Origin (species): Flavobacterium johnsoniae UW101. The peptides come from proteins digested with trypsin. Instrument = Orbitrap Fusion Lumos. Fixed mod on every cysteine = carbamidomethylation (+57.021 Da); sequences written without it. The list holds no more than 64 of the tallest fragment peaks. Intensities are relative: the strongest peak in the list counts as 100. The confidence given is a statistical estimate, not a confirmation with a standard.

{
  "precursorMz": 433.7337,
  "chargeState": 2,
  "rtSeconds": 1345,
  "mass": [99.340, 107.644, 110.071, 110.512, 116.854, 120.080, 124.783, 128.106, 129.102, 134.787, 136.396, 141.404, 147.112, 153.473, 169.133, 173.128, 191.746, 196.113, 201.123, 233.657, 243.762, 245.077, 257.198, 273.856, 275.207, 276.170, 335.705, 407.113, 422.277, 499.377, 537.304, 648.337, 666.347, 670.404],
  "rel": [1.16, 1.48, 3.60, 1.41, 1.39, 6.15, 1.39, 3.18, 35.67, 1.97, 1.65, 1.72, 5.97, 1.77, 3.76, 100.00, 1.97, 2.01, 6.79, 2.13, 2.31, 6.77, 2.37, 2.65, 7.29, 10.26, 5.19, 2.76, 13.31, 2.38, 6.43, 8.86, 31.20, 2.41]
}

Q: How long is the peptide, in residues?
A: It has 7 residues.

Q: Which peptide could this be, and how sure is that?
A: SIEDFKK 99%

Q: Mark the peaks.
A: F immonium at 120.080, y1-H2O at 129.102, y1 at 147.112, a2 at 173.128, b2 at 201.123, int(ED) at 245.077, y2-H2O at 257.198, y2 at 275.207, int(FK) at 276.170, y3 at 422.277, y4 at 537.304, y5-H2O at 648.337, y5 at 666.347

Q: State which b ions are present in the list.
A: b2.

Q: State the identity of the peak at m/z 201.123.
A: m/z 201.123 is labelled b2, which refers to the first 2 residues (SI), charge 1+.

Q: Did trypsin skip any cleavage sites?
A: No cut occurred after K6, so the count is 1.

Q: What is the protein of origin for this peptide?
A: tRNA/rRNA methyltransferase (SpoU) (Fjoh_1721, A5FJ61), residues 13 to 19.